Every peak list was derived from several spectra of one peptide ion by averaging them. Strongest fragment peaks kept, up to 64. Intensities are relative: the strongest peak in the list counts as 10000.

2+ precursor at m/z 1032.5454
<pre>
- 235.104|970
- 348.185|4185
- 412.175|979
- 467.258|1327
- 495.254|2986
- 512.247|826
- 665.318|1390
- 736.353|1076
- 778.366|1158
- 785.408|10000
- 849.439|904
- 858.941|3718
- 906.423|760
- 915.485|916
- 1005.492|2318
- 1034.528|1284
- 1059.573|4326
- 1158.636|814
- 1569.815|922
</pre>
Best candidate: SFLFPGEQVPILAC(cam)LSASK
Reliability: confident, 99%
Chemical formula: C95H150N22O27S
Cleavages seen: 9 of 18
Order not shown by the fragments: S1-F2, P5-E7, P10-I11, C14-K19
Fragment matches: 665.32 y6 | 736.35 y7 | 849.44 y8 | 1059.57 y10 | 1158.64 y11 | 1569.82 y15 | 785.41 y15^2 | 858.94 y16^2 | 915.49 y17^2 | 235.10 b2 | 348.19 b3 | 495.25 b4 | 778.37 b7 | 906.42 b8 | 1005.49 b9 | 467.26 a4 | 412.18 int(PGEQ)

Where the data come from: Sample from Zea mays. The spectra were recorded with CID fragmentation.